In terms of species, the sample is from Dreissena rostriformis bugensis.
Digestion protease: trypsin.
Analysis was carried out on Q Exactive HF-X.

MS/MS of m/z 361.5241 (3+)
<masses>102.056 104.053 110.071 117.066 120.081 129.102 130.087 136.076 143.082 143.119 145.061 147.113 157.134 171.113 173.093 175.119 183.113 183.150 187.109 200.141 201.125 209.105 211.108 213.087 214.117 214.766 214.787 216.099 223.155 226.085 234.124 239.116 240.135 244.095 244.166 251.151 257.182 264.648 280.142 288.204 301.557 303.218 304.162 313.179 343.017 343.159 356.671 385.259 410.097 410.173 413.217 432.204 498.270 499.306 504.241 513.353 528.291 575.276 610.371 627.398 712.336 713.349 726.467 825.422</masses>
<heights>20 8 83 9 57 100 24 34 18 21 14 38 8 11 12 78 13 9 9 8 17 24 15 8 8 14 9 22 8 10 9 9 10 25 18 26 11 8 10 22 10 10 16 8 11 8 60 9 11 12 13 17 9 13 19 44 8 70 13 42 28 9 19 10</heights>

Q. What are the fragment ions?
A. 102.06 immonium E; 110.07 immonium H; 117.07 a2; 145.06 b2; 175.12 y1; 240.14 b3-H2O; 280.14 int HAA; 304.16 y2; 356.67 y6^2; 413.22 y7^2; 498.27 y9^2; 504.24 y4; 575.28 y5; 712.34 y6; 825.42 y7

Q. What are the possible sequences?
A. SGILHAAEER
Certainty: confident

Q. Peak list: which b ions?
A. b2.

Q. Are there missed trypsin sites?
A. It has none.

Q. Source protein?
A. PCI domain-containing protein (DPMN_065823, A0A9D3YX69, Dreissena polymorpha), residues 330 to 339.